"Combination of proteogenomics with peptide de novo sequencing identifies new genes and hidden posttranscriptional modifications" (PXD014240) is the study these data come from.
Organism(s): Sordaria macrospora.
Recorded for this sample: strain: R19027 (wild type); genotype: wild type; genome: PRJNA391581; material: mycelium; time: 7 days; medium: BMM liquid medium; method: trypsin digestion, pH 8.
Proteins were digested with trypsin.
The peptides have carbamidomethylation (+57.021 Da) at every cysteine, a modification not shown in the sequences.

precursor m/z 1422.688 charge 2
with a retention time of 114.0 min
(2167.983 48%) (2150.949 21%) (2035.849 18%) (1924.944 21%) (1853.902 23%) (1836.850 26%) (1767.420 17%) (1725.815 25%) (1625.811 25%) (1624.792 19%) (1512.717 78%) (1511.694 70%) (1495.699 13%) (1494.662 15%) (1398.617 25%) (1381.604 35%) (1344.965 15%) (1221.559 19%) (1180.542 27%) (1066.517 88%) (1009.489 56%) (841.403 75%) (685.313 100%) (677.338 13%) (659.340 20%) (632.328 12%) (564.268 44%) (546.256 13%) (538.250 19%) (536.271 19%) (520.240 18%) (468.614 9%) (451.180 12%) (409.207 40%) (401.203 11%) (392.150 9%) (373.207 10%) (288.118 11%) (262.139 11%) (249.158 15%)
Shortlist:
- LYTDAINEAQTILW[+31.9898]NGPAGVFEFDK	90%
Formula: C130H190N30O42; Bond coverage: 16 of 24; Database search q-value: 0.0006; From protein: Phosphoglycerate kinase (SMACR_03048, A0A8S8ZW14)
Peak labels: 249.158 is a2, 262.139 is y2, 288.118 is int TDA, 401.203 is int TDAI, 409.207 is y3, 451.180 is int YTDA, 520.240 is y4-H2O, 536.271 is a5, 538.250 is y4, 546.256 is b5-H2O, 564.268 is b5, 659.340 is b6-H2O, 677.338 is b6, 685.313 is y5, 841.403 is y7, 1009.489 is y9, 1066.517 is y10, 1180.542 is y11, 1381.604 is y12-NH3, 1398.617 is y12, 1494.662 is y13-NH3, 1511.694 is y13, 1624.792 is y14, 1725.815 is y15, 1836.850 is y16-NH3, 1853.902 is y16, 1924.944 is y17, 2150.949 is y19-NH3, 2167.983 is y19